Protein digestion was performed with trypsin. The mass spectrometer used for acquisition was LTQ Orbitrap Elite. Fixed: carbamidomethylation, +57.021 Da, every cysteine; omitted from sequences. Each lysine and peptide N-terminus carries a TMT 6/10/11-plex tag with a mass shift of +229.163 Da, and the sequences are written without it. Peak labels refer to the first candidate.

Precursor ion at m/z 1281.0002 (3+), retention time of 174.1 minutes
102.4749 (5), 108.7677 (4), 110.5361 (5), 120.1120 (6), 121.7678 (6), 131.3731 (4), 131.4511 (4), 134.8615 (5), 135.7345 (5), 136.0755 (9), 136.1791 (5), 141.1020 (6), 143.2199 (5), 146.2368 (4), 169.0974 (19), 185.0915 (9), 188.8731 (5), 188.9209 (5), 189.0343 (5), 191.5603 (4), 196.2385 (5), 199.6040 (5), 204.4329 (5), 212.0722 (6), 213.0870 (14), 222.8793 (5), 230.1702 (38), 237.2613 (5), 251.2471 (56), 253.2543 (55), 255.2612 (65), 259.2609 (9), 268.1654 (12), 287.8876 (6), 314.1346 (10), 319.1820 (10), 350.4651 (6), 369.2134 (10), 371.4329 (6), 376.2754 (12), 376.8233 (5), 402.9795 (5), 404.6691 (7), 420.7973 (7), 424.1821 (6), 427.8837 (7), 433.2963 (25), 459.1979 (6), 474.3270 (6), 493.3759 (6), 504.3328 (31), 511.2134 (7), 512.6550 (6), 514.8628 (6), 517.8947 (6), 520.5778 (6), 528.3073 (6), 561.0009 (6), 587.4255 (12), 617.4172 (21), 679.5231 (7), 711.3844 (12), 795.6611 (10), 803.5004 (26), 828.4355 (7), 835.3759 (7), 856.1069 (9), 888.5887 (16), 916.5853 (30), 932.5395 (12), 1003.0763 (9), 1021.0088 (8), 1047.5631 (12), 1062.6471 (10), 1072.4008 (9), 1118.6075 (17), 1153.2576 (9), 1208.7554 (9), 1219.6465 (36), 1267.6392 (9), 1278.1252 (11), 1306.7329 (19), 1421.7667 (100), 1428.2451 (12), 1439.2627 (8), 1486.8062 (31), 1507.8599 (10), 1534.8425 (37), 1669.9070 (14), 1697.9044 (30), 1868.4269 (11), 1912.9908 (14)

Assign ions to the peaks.
136.0755 imm. Y, 230.1702 cleaved tag, 268.1654 PAV internal, 314.1346 PDT internal, 369.2134 TPAV internal, 376.2754 y1+, 433.2963 y2+, 504.3328 y3+, 587.4255 b1+, 617.4172 y4+, 711.3844 b8++, 803.5004 b3+, 888.5887 a4+, 916.5853 b4+, 932.5395 y6+, 1047.5631 y7+, 1118.6075 y8+, 1219.6465 y9+, 1306.7329 b7+, 1421.7667 b8+, 1486.8062 y12+, 1534.8425 b9+, 1669.9070 a10+, 1697.9044 b10+

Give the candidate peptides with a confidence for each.
KSELFQDDLYPDTAGDTPAVTADEWLAGK
Conf.: 0.99

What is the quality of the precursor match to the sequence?
theoretical_mz=1280.9977; error=+1.9 ppm.